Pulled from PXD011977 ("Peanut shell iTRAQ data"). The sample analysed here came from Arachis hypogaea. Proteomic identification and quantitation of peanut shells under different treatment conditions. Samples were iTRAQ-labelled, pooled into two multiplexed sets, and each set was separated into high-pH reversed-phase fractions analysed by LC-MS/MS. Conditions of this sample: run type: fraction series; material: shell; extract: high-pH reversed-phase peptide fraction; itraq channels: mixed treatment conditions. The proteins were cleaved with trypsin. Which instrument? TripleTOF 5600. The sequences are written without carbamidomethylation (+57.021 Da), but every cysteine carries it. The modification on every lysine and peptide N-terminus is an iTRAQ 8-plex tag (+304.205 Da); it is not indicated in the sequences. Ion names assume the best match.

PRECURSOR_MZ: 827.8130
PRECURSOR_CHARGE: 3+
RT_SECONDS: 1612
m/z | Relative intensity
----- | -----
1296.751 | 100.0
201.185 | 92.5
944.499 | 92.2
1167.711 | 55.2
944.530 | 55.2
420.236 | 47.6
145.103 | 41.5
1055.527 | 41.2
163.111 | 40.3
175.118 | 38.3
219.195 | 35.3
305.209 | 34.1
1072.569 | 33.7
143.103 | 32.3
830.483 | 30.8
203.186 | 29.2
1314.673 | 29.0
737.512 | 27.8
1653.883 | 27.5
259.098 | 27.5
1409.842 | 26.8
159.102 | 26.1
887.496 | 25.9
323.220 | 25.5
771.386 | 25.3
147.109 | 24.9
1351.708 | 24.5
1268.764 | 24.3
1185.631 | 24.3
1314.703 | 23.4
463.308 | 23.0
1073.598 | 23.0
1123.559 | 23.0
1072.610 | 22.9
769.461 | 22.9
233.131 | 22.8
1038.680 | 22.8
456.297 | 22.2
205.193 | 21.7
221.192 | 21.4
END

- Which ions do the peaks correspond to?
  y1 175.118
y7 830.483
y8 887.496
y9 944.530
y10 1072.569
y12 1314.703
b1 737.512
b3²⁺ 463.308
b4 1038.680
b5 1167.711
b6 1296.751
b7 1409.842
b8²⁺ 769.461
y10-NH3 1055.527
a6 1268.764

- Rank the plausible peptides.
  KTSLEELQGGSLVNLER [high]

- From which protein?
  Riboflavin synthase (Ahy_A03g015634, A0A445E0T7), residues 154 to 170 (other genes whose proteins hold it: 1).

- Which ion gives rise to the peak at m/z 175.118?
  m/z 175.118 is labelled y1, which refers to the last residue (R), charge 1+.

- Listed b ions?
  b1, b3, b4, b5, b6, b7 and b8.

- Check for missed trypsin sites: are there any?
  The enzyme failed to cut after K1, giving a count of 1.